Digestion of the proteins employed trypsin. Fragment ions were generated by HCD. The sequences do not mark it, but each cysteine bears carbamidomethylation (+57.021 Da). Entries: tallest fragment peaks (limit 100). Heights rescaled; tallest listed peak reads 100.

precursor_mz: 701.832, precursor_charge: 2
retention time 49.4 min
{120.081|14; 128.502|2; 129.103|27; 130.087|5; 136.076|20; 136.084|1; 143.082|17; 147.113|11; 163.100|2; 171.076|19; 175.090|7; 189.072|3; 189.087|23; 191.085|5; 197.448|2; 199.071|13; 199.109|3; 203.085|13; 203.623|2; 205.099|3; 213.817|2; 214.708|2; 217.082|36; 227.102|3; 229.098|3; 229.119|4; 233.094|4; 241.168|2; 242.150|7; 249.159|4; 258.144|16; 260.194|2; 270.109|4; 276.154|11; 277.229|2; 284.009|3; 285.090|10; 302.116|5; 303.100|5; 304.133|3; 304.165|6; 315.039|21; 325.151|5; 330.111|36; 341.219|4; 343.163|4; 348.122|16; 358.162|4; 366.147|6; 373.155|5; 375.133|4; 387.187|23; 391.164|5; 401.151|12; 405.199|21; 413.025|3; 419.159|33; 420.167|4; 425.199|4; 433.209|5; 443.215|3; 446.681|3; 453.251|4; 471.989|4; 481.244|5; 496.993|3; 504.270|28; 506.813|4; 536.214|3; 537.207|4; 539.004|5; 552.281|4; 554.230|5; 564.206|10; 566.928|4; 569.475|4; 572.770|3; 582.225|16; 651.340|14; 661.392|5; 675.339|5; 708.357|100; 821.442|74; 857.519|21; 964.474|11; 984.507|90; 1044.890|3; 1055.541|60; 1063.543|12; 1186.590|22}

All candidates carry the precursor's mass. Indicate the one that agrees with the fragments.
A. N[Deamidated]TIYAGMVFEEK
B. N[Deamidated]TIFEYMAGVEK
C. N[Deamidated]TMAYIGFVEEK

C; N[Deamidated]TMAYIGFVEEK. b and y ions matched in the spectrum: 6 for A, 4 for B and 14 for C.

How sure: high
Fragment assignments: {"120.081": "imm(F)", "129.103": "y1-H2O", "130.087": "y1-NH3", "136.076": "imm(Y)", "147.113": "y1", "175.090": "int MA-CO", "189.087": "a2", "199.071": "b2-H2O", "203.085": "int MA", "205.099": "int GF", "217.082": "b2", "229.119": "int VE", "233.094": "int TM", "258.144": "y2-H2O", "276.154": "y2", "304.133": "int TMA", "304.165": "int GFV", "330.111": "b3-H2O", "348.122": "b3", "358.162": "int VEE", "366.147": "int MAY", "387.187": "y3-H2O", "391.164": "a4", "401.151": "b4-H2O", "405.199": "y3", "419.159": "b4", "433.209": "int GFVE", "481.244": "int YIGF", "504.270": "y4", "554.230": "a5", "564.206": "b5-H2O", "582.225": "b5", "651.340": "y5", "708.357": "y6", "821.442": "y7", "984.507": "y8", "1055.541": "y9", "1186.590": "y10"}